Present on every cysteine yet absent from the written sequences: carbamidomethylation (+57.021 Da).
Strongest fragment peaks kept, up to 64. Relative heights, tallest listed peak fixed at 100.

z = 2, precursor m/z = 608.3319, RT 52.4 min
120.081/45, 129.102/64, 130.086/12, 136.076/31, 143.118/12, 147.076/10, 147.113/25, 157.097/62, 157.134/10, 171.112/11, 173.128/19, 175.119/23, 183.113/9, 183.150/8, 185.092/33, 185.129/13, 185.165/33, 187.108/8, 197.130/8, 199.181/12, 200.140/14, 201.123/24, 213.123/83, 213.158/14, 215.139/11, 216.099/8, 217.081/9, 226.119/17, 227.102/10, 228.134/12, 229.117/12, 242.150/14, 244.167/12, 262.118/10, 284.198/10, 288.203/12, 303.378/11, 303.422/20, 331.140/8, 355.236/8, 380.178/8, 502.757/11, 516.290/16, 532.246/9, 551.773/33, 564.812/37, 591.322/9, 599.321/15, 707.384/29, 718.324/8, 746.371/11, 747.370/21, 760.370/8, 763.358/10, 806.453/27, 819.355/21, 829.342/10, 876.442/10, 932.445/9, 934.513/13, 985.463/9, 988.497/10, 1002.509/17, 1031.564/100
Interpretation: SPPQVSFIGQR 0.99
Modifications: none
Molecular formula: C54H86N16O16
Explained intensity: 33%
Cleavages seen: 6 of 10
Measured neutral mass: 1214.649 Da
Peptide ends: one end was not made by the enzyme
Assigned peaks:
1031.56,y9
157.10,a2
120.08,immonium F
564.81,y10²⁺
185.09,b2
707.38,y6
806.45,y7
175.12,y1
516.29,y9²⁺
599.32,p-H2O²⁺
934.51,y8

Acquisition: Proteolytic enzyme: trypsin. The fragments were produced by HCD.